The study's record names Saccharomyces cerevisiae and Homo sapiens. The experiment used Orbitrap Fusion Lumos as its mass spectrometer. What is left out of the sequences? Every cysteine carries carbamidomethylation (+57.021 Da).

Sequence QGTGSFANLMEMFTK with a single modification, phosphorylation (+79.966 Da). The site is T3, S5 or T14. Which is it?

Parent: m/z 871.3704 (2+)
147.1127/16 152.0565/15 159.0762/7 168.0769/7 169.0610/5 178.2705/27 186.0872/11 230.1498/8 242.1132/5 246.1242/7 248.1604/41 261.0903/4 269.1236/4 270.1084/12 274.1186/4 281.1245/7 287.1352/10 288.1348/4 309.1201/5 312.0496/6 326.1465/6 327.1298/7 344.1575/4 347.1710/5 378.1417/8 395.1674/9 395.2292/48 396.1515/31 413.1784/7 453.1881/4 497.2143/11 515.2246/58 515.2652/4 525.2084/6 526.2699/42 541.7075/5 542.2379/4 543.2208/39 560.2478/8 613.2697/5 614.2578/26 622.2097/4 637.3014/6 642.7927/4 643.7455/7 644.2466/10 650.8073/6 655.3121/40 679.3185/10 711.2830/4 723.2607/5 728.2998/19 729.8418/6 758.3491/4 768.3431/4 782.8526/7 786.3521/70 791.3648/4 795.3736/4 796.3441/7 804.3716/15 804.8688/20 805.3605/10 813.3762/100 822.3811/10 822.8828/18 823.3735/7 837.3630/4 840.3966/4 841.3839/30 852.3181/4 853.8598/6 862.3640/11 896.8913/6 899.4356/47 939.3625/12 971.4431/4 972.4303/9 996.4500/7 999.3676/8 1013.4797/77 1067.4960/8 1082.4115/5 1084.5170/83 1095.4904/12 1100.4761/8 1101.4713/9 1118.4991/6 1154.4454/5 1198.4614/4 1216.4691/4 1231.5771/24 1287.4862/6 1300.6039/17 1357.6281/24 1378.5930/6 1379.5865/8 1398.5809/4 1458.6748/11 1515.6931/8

The site is S5, and the peptide is written QGTGS[Phospho]FANLMEMFTK. Supporting ion data: b3 at 287.1352, y12(2+) at 728.2998 and y11 at 1398.5809. Fit: S5, not T3. The assignment to S5 agrees with y6 at 786.3521, y8 at 1013.4797 and y9 at 1084.5170, while the assignment to T14 does not.

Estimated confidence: firm, 99%
Fragment matches: y1 = 147.1127 | y2 = 248.1604 | y3 = 395.2292 | y4 = 526.2699 | y5 = 655.3121 | y6 = 786.3521 | y7 = 899.4356 | y8 = 1013.4797 | y9 = 1084.5170 | y10 = 1231.5771 | y11 = 1398.5809 | y12(2+) = 728.2998 | b2 = 186.0872 | b3 = 287.1352 | b4 = 344.1575 | b11 = 1216.4691 | y2-18 = 230.1498 | y5-18 = 637.3014 | y6-18 = 768.3431 | y8-17 = 996.4500 | y9-17 = 1067.4960 | y11-98 = 1300.6039 | y11-98(2+) = 650.8073 | y12-98 = 1357.6281 | y12-98(2+) = 679.3185 | y13-98 = 1458.6748 | y13-98(2+) = 729.8418 | y14-98 = 1515.6931 | y14-98(2+) = 758.3491 | b2-18 = 168.0769 | b2-17 = 169.0610 | b3-18 = 269.1236 | b3-17 = 270.1084 | b4-18 = 326.1465 | b4-17 = 327.1298 | b5-98 = 413.1784 | b6-98 = 560.2478 | b9-17 = 939.3625 | b11-98 = 1118.4991 | b11-18 = 1198.4614 | p-98(2+) = 822.3811 | p-18(2+) = 862.3640 | GT internal = 159.0762 | ME internal = 261.0903 | b3 13C = 288.1348 | p-98(2+) 13C = 822.8828 | p-98(2+) 13C2 = 823.3735